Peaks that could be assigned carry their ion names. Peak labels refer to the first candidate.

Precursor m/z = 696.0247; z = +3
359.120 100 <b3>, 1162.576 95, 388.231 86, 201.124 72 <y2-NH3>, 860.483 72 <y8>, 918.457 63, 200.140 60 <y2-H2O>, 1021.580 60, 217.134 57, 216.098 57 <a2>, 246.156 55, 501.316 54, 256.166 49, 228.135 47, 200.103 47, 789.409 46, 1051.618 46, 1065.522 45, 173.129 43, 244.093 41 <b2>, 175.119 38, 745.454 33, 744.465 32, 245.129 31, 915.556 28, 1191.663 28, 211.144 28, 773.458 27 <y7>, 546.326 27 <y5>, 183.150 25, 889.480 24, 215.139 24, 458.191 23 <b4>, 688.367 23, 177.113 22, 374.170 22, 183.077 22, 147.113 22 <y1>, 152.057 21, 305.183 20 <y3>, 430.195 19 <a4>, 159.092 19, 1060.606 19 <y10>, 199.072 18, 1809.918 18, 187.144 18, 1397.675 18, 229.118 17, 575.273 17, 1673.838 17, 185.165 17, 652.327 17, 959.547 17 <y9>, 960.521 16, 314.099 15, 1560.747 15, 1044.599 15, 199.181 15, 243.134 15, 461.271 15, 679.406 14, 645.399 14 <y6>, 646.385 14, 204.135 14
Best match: [+57.0215]-GEDVPLTEQTVSQVLQSAK, more likely than not
Neutral mass: 2085.052 Da

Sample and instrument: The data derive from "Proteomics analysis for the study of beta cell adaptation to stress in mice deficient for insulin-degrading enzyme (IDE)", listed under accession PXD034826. In terms of species, the sample is from Mus musculus. Proteins were subjected to digestion with trypsin. The spectra were recorded on timsTOF. The software merged each recognised isotope cluster into one peak at charge 1.